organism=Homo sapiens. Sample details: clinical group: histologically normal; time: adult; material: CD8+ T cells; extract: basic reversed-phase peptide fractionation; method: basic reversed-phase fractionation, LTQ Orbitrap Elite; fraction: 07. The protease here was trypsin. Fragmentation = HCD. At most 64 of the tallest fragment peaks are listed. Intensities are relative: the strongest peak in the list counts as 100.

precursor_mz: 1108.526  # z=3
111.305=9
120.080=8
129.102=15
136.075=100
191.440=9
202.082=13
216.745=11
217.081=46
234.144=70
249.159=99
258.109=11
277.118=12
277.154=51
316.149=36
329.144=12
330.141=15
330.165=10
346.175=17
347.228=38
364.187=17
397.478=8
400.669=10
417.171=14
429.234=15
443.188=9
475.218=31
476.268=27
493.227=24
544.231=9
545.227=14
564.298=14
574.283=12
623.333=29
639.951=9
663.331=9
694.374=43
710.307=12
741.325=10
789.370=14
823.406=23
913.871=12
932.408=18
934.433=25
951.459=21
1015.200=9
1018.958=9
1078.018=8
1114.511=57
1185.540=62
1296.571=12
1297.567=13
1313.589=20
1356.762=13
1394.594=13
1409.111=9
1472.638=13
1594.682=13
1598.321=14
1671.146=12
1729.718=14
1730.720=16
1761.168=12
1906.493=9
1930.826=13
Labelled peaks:
  234.144 y2 +SK
  347.228 y3 +I
  476.268 y4 +E
  623.333 y5 +F
  694.374 y6 +A
  823.406 y7 +E
  277.154 b2 +YL
  364.187 b3 +S
  493.227 b4 +E
  663.331 b6 +VA
  129.102 y1-18
  346.175 b3-18
  475.218 b4-18
  574.283 b5-18
  789.370 b8-18
  249.159 a2
  202.082 internal-SN
  217.081 internal-SE
  258.109 internal-QE
  277.118 internal-FE
  316.149 internal-SEV
  329.144 internal-QEA
  330.141 internal-NSQ
  330.165 internal-LSE
  417.171 internal-SNSQ
  429.234 internal-LSEV
  120.080 imm F
  136.075 imm Y
Candidate: YLSEVASGDNKQTTVSNSQQAYQEAFEISK picked at isotope +1, probability 20%; else YLSEVASGDN[Deamidated]KQTTVSNSQQAYQEAFEISK, probability 15%; else YLSEVASGDNKQTTVSN[Deamidated]SQQAYQEAFEISK, probability 15%; else YLSEVASGDNKQTTVSNSQQ[Deamidated]AYQEAFEISK, probability 15%; else something else, probability 35%